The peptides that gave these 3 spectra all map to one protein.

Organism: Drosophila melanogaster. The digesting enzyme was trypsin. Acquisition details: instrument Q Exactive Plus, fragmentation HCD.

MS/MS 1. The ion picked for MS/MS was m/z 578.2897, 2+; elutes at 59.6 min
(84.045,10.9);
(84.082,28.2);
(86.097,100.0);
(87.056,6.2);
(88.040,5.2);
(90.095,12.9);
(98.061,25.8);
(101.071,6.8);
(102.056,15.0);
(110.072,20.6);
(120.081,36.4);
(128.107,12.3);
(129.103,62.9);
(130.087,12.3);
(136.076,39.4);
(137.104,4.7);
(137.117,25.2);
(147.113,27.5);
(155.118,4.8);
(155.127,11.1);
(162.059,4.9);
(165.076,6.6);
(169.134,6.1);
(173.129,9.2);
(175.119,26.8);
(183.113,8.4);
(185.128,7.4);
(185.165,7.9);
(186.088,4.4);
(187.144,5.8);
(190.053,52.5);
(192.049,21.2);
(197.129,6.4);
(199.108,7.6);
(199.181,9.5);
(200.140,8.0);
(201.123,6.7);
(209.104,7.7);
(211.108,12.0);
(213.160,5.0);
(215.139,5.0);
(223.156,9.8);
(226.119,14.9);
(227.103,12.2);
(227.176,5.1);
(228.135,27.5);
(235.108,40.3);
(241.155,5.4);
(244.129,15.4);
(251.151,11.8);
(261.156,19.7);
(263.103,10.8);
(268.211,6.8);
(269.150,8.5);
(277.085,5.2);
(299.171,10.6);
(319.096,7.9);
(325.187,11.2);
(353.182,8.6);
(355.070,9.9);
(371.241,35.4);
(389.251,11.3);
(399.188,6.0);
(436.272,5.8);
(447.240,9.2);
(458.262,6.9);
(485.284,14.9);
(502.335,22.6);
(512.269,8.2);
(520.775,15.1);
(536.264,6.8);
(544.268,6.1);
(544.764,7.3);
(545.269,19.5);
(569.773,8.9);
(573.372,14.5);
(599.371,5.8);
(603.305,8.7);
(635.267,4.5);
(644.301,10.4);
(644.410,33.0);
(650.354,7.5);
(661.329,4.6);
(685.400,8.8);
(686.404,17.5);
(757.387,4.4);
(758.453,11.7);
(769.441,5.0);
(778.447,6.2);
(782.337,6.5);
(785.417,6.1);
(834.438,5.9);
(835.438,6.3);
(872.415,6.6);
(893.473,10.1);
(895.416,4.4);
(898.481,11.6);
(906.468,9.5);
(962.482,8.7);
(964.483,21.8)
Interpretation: DFDKEFINK - secure, 99%
Fragment matches:
imm E-H2O: 84.045
imm K-NH3: 84.082
imm L/I: 86.097
imm N: 87.056
a1: 88.040
imm E: 102.056
imm F: 120.081
y1-H2O: 129.103
y1-NH3: 130.087
y1: 147.113
a2: 235.108
y2-NH3: 244.129
y2: 261.156
b2: 263.103
y7 2+: 447.240
y8 2+: 520.775
p-NH3 2+: 569.773
b5: 635.267
y5: 650.354
y6: 778.447
b6: 782.337
y7: 893.473
b7: 895.416

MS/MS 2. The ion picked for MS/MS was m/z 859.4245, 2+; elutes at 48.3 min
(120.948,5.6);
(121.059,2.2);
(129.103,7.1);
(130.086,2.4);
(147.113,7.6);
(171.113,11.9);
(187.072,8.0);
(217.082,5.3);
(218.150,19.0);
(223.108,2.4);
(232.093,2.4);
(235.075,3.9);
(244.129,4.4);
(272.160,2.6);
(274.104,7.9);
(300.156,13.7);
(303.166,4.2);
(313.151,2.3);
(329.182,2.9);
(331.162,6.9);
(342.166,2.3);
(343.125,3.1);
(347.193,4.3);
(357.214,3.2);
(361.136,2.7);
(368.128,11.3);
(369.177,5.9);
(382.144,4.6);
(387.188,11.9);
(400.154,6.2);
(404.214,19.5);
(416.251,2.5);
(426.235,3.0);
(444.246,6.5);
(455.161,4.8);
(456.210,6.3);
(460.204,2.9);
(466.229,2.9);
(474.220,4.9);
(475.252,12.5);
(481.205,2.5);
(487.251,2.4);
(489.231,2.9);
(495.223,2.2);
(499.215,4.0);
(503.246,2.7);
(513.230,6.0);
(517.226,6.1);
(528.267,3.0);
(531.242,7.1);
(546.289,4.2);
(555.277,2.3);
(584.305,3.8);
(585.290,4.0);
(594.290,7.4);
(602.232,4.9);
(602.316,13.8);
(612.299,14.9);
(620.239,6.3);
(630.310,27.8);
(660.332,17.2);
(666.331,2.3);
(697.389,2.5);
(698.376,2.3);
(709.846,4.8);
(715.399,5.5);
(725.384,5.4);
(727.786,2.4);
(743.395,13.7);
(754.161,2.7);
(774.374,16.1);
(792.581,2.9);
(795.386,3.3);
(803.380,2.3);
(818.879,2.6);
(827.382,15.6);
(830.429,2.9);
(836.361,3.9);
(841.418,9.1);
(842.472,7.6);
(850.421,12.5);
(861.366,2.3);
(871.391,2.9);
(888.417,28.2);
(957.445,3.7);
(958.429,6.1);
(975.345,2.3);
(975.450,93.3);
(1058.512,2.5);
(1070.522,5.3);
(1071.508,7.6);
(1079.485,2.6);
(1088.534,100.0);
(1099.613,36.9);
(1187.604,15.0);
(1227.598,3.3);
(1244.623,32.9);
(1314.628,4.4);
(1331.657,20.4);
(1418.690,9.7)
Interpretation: LGESSGVLSNNGGAAGEAK - secure, 99%
Fragment matches:
y1-H2O: 129.103
y1-NH3: 130.086
y1: 147.113
b2: 171.113
int(GE): 187.072
int(ES): 217.082
y2: 218.150
int(SSG): 232.093
int(SGV): 244.129
a3: 272.160
int(GES): 274.104
b3: 300.156
y3-H2O: 329.182
int(SSGV): 331.162
y3: 347.193
int(SGVL): 357.214
int(GESS): 361.136
b4-H2O: 369.177
b4: 387.188
y4: 404.214
b5-H2O: 456.210
b5: 474.220
y5: 475.252
a6: 503.246
b6-H2O: 513.230
b6: 531.242
y6: 546.289
a7: 602.316
b7-H2O: 612.299
b7: 630.310
y8: 660.332
y15 2+: 666.331
y16 2+: 709.846
a8: 715.399
b8-H2O: 725.384
b8: 743.395
y9: 774.374
b9: 830.429
p-H2O 2+: 850.421
y10-NH3: 871.391
y10: 888.417
y11-H2O: 957.445
y11-NH3: 958.429
y11: 975.450
b11: 1058.512
y12-H2O: 1070.522
y12-NH3: 1071.508
y12: 1088.534
y13: 1187.604
y14-NH3: 1227.598
y14: 1244.623
b15: 1314.628
y15: 1331.657
y16: 1418.690

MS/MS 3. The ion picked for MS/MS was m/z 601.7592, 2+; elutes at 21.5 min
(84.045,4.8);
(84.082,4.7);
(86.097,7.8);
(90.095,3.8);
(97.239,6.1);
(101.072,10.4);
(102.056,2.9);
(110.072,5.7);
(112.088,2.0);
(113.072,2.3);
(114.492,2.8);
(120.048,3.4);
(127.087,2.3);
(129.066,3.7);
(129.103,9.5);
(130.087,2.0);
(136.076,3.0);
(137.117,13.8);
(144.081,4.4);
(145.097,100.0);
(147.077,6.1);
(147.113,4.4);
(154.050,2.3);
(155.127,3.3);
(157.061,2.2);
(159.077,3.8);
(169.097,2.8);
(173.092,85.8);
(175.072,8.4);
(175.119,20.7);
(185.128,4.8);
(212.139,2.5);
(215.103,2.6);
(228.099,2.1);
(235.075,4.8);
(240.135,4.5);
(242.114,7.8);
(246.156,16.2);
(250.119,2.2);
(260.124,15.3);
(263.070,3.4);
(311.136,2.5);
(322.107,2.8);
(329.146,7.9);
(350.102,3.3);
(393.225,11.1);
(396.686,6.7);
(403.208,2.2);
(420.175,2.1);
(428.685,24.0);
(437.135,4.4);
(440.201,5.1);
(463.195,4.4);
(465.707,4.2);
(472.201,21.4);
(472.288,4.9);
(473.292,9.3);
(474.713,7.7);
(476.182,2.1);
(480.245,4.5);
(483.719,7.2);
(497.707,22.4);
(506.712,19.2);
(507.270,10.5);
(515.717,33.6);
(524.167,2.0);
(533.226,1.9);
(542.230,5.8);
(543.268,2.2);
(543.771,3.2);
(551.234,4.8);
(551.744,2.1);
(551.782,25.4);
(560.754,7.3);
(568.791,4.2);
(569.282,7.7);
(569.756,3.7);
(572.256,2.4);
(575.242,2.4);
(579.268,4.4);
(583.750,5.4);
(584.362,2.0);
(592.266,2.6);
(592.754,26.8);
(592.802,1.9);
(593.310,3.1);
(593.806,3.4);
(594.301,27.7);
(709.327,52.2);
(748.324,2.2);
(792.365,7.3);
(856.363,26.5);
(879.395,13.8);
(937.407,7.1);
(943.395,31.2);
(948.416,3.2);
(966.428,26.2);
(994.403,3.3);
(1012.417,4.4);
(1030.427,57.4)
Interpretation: TASSM(ox)DSNFAR - secure, 99%
Fragment matches:
imm R-NH3: 112.088
a2: 145.097
int(SS-CO): 147.077
int(SS-H2O): 157.061
int(AS): 159.077
b2: 173.092
int(SS): 175.072
y1: 175.119
int(SM(ox)): 235.075
b3-H2O: 242.114
y2: 246.156
b3: 260.124
int(M(ox)D): 263.070
int(SSM(ox)): 322.107
b4-H2O: 329.146
int(SM(ox)D): 350.102
y3: 393.225
y7-CH4SO 2+: 396.686
y7-NH3 2+: 420.175
y7 2+: 428.685
int(SSM(ox)D): 437.135
y8-CH4SO 2+: 440.201
y8-H2O 2+: 463.195
y8 2+: 472.201
b5-H2O: 476.182
y9-CH4SO 2+: 483.719
y9-H2O 2+: 506.712
y4: 507.270
y9 2+: 515.717
y10-H2O 2+: 542.230
y10 2+: 551.234
p-H2O 2+: 592.754
y5: 594.301
y6: 709.327
y7-CH4SO: 792.365
y7: 856.363
y8-CH4SO: 879.395
y8: 943.395
y9-CH4SO: 966.428
y9-H2O: 1012.417
y9: 1030.427

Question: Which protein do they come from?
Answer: Cwc25 (Cwc25, Q9VQF5).

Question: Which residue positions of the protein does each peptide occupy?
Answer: LGESSGVLSNNGGAAGEAK (56-74), DFDKEFINK (476-484), TASSMDSNFAR (510-520).

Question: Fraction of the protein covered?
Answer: 7%, that is 39 of 521 residues.